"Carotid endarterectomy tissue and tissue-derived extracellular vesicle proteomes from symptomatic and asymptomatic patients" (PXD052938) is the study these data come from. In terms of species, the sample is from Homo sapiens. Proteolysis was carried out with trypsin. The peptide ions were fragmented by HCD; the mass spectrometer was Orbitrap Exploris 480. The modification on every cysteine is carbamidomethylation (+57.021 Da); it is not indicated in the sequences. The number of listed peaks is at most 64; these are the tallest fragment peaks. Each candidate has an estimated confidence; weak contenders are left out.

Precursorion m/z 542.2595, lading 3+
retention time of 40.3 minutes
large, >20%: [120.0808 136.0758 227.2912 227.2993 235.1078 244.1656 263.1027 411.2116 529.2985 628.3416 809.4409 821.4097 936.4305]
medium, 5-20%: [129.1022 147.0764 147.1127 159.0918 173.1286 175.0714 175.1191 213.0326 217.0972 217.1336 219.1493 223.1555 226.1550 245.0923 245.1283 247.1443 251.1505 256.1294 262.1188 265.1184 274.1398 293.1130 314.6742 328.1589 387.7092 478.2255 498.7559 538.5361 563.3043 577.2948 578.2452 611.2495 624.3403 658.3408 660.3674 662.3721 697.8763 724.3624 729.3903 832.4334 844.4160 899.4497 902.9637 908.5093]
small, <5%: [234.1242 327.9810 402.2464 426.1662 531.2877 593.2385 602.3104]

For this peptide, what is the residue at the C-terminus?
R (arginine).

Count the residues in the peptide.
14 residues in total.

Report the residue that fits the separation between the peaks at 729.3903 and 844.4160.
The residue matching the gap of 115.0257 is aspartate (D), residue mass 115.0269.

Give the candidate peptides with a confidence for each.
QSFTM(+15.99)VADTPENLR (prob. 99%)

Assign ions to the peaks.
120.0808  immonium F
175.1191  y1
314.6742  y5++
402.2464  y3
498.7559  y9-H2O++
531.2877  y4
593.2385  b5-H2O
611.2495  b5
628.3416  y5
729.3903  y6
844.4160  y7
Another precursor seems to contribute: FDYEGLDPK/2 at m/z 542.25, with y1 147.1127, y2 244.1656, b2 263.1027, b3 426.1662, y5 529.2985, y6 658.3408, y7 821.4097, y8 936.4305